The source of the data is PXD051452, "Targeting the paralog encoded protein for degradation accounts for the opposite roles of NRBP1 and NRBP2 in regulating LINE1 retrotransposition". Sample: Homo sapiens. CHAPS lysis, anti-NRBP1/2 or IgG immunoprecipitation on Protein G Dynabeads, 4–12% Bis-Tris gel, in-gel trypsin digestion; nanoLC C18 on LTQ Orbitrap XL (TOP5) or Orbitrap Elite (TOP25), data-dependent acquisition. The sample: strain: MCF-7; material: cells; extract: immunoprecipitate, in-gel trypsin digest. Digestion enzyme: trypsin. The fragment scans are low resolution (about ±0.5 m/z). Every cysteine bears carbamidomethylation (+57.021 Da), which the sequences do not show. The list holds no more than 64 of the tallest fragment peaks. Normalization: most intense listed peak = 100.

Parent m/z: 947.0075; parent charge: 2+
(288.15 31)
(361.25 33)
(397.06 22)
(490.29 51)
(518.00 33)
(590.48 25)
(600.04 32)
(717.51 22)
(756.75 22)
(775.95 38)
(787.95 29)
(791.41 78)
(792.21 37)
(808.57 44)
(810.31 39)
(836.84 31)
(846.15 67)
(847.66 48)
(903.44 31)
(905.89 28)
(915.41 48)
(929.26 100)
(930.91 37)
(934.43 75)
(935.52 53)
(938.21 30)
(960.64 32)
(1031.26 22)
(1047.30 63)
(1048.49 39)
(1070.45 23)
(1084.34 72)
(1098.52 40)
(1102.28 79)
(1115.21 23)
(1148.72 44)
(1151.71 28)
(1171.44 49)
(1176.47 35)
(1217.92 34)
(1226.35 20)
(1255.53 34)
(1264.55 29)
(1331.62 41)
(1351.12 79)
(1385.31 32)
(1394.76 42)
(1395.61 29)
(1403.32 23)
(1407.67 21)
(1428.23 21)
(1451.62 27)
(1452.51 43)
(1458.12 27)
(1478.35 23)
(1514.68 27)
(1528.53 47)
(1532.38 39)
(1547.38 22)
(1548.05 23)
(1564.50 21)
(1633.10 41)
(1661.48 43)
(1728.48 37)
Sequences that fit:
1) TVQLTSSELE(me)STLETLK (prob. 0.90)
Modifications: methylation on E10
Calculated mass: 1891.9990 Da
Matched intensity: 30%
Bond coverage: 8 of 16
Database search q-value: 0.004
Protein: Leucine-rich PPR motif-containing protein, mitochondrial (LRPPRC, P42704)
Precursor neutral mass: 1892.000 Da
Residues the ladder does not order: T1-Q3, T5-S7, S11-L13, T15-K17
Identified fragments: b10 = 1102.28, y7 = 791.41, y8 = 934.43, b8 = 846.15, y9 = 1047.30, y8+i = 935.52, y4 = 490.29, b11-H2O = 1171.44, y9+i = 1048.49, y10 = 1176.47, y3 = 361.25, y13 = 1451.62, b14-H2O = 1514.68, b13 = 1403.32, y13-H2O^2 or b7 = 717.51, y14 = 1564.50